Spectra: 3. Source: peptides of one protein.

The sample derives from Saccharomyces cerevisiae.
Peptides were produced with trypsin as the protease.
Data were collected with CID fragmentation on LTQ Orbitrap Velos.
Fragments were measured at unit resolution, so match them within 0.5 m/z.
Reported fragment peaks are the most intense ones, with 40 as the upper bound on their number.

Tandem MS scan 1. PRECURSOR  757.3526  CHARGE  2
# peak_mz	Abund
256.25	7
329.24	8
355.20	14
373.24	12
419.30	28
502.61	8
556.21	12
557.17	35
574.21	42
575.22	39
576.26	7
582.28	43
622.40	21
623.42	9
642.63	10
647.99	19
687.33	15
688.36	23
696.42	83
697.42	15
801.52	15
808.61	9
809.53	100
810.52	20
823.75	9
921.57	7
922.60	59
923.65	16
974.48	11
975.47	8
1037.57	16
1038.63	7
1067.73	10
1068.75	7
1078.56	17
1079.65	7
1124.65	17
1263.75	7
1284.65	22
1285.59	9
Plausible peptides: {"QTC(+57.02)SDILNYYAR(+10.01)": "99%"}
Assignments: y2 256.25, b3-NH3 373.24, y3 419.30, b5-H2O 574.21, y4 582.28, b6-H2O 687.33, b6-NH3 688.36, y5 696.42, y5+i 697.42, y6 809.53, y6+i 810.52, y7 922.60, y7+i 923.65, y8 1037.57, y8+i 1038.63, b9-NH3 1078.56, b9-NH3+i 1079.65, y9 1124.65, y10 1284.65, y10+i 1285.59

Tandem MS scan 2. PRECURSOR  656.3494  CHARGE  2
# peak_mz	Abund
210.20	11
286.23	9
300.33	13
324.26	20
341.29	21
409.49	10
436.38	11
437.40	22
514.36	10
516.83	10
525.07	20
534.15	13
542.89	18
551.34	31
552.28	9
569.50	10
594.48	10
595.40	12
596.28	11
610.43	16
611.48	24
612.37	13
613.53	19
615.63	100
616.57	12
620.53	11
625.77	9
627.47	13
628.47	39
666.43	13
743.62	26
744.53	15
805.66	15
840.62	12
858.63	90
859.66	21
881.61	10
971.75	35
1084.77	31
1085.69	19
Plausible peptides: {"QVLLDDNTLM(+15.99)K(+6.02)": "99%"}
Assignments: b2-H2O 210.20, y2 300.33, b3-NH3 324.26, b3 341.29, b4-H2O 436.38, b4-NH3 437.40, y4 514.36, y9^2 542.89, b5 569.50, y5-H2O 610.43, y5-NH3 611.48, y5-NH3+i 612.37, y5 628.47, b6-H2O 666.43, y6 743.62, y6+i 744.53, y7-H2O 840.62, y7 858.63, y7+i 859.66, b8-H2O 881.61, y8 971.75, y9 1084.77, y9+i 1085.69

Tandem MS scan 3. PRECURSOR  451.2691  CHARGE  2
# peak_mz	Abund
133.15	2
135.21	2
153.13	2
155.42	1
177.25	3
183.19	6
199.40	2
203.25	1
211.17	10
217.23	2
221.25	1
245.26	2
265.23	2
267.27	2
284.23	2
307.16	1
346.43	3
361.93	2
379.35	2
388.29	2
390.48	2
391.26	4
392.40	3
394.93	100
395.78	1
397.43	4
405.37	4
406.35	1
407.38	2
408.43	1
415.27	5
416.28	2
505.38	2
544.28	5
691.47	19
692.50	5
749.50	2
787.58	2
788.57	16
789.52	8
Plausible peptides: {"LPFFLMK(+6.02)": "99%"}
Assignments: y1 153.13, a2 183.19, b2 211.17, y2 284.23, y5^2 346.43, y6^2 394.93, y3 397.43, b4 505.38, y4 544.28, y5 691.47, y5+i 692.50, b6 749.50, y6 788.57, y6+i 789.52

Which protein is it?
Uncharacterized protein YGR237C (YGR237C, P50089).

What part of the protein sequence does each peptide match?
QTCSDILNYYAR (435-446), LPFFLMK (501-507), QVLLDDNTLMK (619-629).

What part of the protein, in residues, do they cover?
Of the 785 residues in the protein, the peptides cover 30, or 4%.